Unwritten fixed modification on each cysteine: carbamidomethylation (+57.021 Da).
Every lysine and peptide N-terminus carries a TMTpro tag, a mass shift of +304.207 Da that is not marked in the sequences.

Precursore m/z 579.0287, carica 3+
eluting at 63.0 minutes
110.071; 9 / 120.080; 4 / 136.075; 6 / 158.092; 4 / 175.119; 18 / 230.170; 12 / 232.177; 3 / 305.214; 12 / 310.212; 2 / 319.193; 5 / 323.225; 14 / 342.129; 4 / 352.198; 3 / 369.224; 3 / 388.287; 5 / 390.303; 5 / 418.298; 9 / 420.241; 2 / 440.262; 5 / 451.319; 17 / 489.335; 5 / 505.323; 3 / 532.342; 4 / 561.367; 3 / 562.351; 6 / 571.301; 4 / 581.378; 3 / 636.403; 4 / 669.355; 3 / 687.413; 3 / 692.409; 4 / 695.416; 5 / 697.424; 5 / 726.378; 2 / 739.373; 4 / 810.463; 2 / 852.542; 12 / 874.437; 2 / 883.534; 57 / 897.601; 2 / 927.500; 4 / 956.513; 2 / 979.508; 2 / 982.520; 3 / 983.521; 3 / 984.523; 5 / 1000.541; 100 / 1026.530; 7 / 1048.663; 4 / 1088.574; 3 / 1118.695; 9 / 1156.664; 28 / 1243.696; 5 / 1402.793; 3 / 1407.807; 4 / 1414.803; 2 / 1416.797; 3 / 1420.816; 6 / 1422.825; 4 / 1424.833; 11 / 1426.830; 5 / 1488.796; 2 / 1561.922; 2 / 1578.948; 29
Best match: KDPVLLQGTR 90%
Chemical formula: C65[13C]14H137N17[15N]4O21 | Cleavages seen: 4 of 9 | Species: Mus musculus | Order taken from the database: K1-D2, P3-V4, L6-T9
Annotation:
| m/z | ion |
|---|---|
| 883.534 | y8+ |
| 175.119 | y1+ |
| 305.214 | cleaved tag |
| 852.542 | b2+ |
| 1048.663 | b4+ |
| 158.092 | y1-NH3+ |
| 687.413 | y6+ |
| 581.378 | b5++ |

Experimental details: This sample is of Mus musculus origin. Experimental condition: material: chondrocytes; extract: total protein (unenriched); fraction: 01. Protein cleavage by trypsin. For these measurements the instrument was Orbitrap Fusion Lumos.